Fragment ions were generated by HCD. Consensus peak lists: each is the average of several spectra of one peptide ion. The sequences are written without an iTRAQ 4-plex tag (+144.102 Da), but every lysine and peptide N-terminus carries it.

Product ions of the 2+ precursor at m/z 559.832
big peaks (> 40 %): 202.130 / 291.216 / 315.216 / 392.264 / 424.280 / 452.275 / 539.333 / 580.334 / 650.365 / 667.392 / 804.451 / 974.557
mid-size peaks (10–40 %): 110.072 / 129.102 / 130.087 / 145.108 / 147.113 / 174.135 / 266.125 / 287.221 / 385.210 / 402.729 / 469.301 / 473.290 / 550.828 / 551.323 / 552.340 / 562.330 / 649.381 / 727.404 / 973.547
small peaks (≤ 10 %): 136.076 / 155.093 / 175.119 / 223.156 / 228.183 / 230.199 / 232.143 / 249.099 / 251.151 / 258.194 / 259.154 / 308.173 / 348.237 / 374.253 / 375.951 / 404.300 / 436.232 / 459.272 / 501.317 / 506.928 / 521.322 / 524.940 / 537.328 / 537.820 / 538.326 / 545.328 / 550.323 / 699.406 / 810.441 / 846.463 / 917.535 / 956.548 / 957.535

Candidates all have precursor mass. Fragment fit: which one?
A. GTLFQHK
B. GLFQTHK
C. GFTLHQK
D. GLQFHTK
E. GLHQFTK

It is E, GLHQFTK.

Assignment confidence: near certain
Fragment ions:
110.072: Imm-H
145.108: whole tag
174.135: a1
202.130: b1
223.156: int LH-CO
251.151: int LH
266.125: int HQ
287.221: a2
291.216: y1
315.216: b2
374.253: y2-H2O
392.264: y2
402.729: y5²⁺
424.280: a3
452.275: b3
459.272: y6²⁺
521.322: y3-H2O
539.333: y3
550.828: prec-H2O²⁺
551.323: prec-NH3²⁺
552.340: a4
580.334: b4
649.381: y4-H2O
650.365: y4-NH3
667.392: y4
699.406: a5
727.404: b5
804.451: y5
810.441: b6-H2O
917.535: y6